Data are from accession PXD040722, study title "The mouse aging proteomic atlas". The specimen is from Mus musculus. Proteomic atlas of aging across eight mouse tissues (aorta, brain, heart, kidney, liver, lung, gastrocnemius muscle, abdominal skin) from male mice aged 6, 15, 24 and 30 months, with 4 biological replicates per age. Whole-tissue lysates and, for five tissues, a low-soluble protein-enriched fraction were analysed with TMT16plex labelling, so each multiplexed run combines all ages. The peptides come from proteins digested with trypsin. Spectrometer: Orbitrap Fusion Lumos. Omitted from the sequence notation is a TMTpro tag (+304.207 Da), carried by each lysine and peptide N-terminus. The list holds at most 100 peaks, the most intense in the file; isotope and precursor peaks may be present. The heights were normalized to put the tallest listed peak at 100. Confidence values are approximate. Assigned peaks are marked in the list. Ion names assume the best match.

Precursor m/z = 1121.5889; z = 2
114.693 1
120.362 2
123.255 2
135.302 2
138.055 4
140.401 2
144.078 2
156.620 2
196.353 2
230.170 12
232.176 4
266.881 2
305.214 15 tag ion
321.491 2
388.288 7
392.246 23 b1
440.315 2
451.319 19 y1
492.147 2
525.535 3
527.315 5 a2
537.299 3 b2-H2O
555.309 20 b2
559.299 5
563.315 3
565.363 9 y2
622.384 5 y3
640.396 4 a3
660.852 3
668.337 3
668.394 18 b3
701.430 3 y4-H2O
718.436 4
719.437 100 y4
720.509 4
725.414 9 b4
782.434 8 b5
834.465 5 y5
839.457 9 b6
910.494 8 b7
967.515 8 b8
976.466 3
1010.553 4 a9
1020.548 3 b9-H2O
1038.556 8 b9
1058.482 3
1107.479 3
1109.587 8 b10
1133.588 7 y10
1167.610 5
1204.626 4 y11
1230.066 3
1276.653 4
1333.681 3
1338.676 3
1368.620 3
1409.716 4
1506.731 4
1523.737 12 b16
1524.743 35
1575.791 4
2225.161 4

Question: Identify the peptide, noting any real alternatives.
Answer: SYLGGGAGAAGGGGADPGNK 99%

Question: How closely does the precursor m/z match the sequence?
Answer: With a calculated m/z of 1121.5890, the error comes to -0.1 ppm.

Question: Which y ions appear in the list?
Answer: y1, y2, y3, y4, y5, y10 and y11.